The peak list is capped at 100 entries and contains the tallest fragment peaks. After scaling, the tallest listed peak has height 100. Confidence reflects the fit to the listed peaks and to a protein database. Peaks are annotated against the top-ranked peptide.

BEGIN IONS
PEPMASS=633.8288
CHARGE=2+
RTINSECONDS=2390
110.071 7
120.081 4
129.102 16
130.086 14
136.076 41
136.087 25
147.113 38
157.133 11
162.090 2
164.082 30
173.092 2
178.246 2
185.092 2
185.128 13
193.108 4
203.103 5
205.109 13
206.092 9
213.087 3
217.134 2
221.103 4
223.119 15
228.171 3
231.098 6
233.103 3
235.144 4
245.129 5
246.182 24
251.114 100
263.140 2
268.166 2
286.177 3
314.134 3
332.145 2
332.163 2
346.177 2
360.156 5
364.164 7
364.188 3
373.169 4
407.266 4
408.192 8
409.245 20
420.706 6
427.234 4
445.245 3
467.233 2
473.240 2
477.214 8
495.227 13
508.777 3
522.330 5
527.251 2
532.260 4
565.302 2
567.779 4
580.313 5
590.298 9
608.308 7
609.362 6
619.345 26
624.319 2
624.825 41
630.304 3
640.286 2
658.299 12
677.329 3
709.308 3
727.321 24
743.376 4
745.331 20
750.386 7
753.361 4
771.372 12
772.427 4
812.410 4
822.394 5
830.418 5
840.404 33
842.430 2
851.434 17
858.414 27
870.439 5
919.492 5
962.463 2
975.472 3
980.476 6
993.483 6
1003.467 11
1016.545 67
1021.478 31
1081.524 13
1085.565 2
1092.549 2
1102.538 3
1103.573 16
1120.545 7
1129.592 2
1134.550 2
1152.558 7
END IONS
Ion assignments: 251.114 b2, 1016.545 y8, 136.076 immonium Y, 624.825 parent-H2O++, 147.113 y1, 840.404 b7-H2O, 1021.478 b8, 164.082 b1, 858.414 b7, 136.087 a1, 727.321 b6-H2O, 246.182 y2, 745.331 b6, 409.245 y3, 1103.573 y9, 129.102 y1-H2O, 223.119 a2, 130.086 y1-NH3, 495.227 int SPFY, 658.299 b5, 771.372 int PFYSIY, 1003.467 b8-H2O, 408.192 int PFY, 1120.545 b9, 364.164 b6-H2O++, 608.308 int PFYSI, 110.071 immonium H, 609.362 y5, 993.483 a8, 420.706 b7-H2O++, 522.330 y4, 830.418 a7, 245.129 int PF, 919.492 y7, 120.081 immonium F, 772.427 y6, 235.144 int YV-CO, 373.169 b6++, 228.171 y2-H2O, 233.103 b2-H2O, 630.304 a5, 364.188 int YSI, 1102.538 b9-H2O, 508.777 y8++, 640.286 b5-H2O, 1085.565 y9-H2O, 217.134 int PF-CO, 263.140 int YV, 1092.549 a9, 527.251 int YSIY, 346.177 int YSI-H2O, 185.092 int SP, 332.163 int SPF
Candidates:
#1 [Delta:H(2)C(2)]-HSPFYSIYVK 80%
#2 another sequence or form 20%
Observed mass: 1265.643 Da

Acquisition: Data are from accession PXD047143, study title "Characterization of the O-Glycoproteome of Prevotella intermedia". This sample is of Prevotella intermedia ATCC 25611 = DSM 20706 origin. Experimental condition: strain: ATCC 25611. Digestion enzyme: trypsin. The mass spectrometer was Orbitrap Fusion Lumos.